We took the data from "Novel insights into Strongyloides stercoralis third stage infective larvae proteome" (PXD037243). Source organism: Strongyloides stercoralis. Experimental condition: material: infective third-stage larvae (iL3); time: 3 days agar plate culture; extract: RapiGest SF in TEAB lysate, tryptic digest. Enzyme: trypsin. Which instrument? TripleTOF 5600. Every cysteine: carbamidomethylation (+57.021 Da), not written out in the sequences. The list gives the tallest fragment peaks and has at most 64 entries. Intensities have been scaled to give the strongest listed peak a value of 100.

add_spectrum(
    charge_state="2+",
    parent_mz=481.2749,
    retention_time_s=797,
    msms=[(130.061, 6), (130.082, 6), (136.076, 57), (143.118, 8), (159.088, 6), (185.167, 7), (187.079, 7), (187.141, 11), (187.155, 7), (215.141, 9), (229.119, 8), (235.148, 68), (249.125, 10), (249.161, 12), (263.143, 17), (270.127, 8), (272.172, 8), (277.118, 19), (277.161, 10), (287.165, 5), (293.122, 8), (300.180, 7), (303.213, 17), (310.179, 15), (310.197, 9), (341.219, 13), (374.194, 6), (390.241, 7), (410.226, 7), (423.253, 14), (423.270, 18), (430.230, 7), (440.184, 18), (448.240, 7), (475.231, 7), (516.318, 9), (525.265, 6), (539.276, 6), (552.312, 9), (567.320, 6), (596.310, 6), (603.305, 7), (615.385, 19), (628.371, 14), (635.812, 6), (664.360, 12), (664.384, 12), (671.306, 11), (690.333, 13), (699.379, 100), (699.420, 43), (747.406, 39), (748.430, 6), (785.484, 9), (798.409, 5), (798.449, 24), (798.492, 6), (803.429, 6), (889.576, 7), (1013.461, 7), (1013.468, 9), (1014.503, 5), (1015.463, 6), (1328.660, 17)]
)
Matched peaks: 310.179 is y2 | 423.253 is y3 | 699.420 is y5 | 798.492 is y6 | 263.143 is b2 | 539.276 is b4 | 235.148 is a2 | 390.241 is internal YLL | 136.076 is Y immonium
Proposed peptide: YVYLLYK - toss-up